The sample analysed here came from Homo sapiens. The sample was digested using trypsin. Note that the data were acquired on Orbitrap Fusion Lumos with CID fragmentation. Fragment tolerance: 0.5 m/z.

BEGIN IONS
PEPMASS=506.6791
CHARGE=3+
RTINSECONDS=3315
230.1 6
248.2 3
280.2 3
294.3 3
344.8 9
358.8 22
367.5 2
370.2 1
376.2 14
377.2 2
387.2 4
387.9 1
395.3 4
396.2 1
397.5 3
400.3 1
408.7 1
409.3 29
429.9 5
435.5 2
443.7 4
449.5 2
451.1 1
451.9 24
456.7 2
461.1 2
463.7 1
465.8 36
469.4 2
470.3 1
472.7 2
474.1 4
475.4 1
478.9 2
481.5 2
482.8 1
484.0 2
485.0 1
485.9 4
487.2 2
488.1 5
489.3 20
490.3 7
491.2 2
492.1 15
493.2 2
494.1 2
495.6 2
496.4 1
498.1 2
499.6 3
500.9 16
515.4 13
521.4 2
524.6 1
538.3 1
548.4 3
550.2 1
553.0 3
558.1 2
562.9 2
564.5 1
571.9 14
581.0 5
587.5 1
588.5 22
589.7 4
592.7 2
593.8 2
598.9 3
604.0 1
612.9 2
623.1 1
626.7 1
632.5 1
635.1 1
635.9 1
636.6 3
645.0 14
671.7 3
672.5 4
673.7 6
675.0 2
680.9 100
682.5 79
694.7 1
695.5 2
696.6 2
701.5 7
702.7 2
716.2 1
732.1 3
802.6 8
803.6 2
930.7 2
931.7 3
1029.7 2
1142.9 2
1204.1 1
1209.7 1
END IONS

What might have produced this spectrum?
(tmt)-K(tmt)ETIVLK(tmt)
Match confidence: 95%
Also possible: (tmt)-K(tmt)ETLVLK(tmt) (confidence 5%)
Leucine and isoleucine cannot be told apart here.

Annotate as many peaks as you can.
294.3 b1 2+ | 358.8 b2 2+ | 376.2 y1 | 377.2 y1 13C | 409.3 b3 2+ | 465.8 b4 2+ | 489.3 y2 | 490.3 y2 13C | 500.9 precursor-H2O 3+ | 515.4 b5 2+ | 562.9 b6-H2O 2+ | 571.9 b6 2+ | 588.5 y3 | 701.5 y4 | 802.6 y5 | 803.6 y5 13C | 931.7 y6 | 1029.7 b5

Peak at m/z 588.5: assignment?
What appears at m/z 588.5 is y3, namely the last 3 residues (VLK), charge 1+.

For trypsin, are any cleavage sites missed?
Yes, 1; the enzyme did not cut after K1.

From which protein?
Rho GDP-dissociation inhibitor 2 (ARHGDIB, P52566), residues 96 to 102; number of other genes with the same peptide: 1.